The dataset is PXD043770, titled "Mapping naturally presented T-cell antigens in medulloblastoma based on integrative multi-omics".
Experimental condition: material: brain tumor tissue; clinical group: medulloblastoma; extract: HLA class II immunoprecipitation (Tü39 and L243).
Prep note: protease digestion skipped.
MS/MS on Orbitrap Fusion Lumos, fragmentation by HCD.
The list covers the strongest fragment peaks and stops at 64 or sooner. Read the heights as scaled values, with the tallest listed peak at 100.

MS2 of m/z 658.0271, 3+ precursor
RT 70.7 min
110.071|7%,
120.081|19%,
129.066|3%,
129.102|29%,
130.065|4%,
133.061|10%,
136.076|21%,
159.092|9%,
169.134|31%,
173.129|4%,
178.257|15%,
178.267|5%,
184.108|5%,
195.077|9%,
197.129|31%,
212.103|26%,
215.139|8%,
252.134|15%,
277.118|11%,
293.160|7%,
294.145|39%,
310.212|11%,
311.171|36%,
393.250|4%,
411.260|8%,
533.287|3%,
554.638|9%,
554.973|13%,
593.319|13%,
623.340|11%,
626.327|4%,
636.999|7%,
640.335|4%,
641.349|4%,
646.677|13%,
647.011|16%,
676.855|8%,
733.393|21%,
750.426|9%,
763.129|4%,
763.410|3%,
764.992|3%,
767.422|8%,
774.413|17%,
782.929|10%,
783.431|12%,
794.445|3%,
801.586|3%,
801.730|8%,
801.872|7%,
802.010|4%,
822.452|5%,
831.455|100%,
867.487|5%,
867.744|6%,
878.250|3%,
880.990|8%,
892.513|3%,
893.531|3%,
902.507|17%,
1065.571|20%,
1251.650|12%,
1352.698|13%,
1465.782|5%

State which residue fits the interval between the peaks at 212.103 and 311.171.
The spacing of 99.068 matches valine (V), whose residue mass is 99.068.

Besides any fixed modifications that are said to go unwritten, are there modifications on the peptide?
Negative.

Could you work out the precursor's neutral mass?
First m/z − 1.00728, then × 3: 1971.059 Da.

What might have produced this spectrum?
1. NPVPVITWYKDNRLLSG: 0.99

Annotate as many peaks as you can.
136.08 [Imm-Y], 159.09 [Imm-W], 169.13 [internal-PV-28], 184.11 [a2], 195.08 [b2-17], 197.13 [internal-PV], 212.10 [b2], 215.14 [internal-IT], 293.16 [b3-18], 294.15 [b3-17], 310.21 [internal-PVI], 311.17 [b3], 393.25 [internal-PVPV], 411.26 [internal-PVIT], 533.29 [y9^2+], 554.64 [y14^3+], 554.97 [y14^3+ isotope], 626.33 [y10^2+], 676.86 [y11^2+], 733.39 [y12^2+], 774.41 [y7], 782.93 [y13^2+], 783.43 [y13^2+ isotope], 822.45 [y14-18^2+], 831.46 [y14^2+], 880.99 [y15^2+], 902.51 [y8], 1065.57 [y9], 1251.65 [y10], 1352.70 [y11], 1465.78 [y12]